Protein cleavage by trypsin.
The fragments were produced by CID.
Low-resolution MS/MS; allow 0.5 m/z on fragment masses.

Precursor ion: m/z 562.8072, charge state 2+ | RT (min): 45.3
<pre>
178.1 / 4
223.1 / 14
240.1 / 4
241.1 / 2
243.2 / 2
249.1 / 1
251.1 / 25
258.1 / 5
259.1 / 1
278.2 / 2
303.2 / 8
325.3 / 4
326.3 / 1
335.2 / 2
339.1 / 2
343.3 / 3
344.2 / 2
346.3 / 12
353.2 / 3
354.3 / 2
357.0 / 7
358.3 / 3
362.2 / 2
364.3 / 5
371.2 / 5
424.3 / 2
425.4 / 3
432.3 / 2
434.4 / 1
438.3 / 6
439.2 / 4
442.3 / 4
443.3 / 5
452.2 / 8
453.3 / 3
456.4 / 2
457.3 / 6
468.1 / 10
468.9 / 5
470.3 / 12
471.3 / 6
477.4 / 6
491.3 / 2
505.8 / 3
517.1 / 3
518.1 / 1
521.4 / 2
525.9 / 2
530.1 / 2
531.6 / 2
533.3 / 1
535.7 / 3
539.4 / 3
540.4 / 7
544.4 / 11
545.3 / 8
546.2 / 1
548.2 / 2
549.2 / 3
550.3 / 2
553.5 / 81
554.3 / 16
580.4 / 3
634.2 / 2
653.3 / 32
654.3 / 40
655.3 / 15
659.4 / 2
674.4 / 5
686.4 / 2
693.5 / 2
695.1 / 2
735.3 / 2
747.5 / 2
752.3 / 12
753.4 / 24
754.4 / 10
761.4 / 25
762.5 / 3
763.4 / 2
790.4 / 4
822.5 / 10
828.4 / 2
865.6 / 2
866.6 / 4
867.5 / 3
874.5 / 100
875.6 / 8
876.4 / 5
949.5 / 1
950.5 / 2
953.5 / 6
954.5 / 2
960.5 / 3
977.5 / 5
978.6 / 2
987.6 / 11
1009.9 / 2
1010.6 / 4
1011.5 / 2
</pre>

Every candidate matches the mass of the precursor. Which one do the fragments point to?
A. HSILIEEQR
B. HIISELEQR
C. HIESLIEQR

HIISELEQR, option B. Tally of matched b and y ions: 7 for A, 13 for B and 10 for C.

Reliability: firm, 99%
Peak assignments: [(874.5, "y7"), (553.5, "precursor-H2O 2+"), (761.4, "y6"), (251.1, "b2"), (223.1, "a2"), (346.3, "b3-H2O"), (987.6, "y8"), (822.5, "b7"), (545.3, "y4"), (875.6, "y7 iso1"), (303.2, "y2"), (674.4, "y5"), (364.3, "b3"), (762.5, "y6 iso1"), (580.4, "b5"), (432.3, "y3"), (693.5, "b6"), (546.2, "y4 iso1")]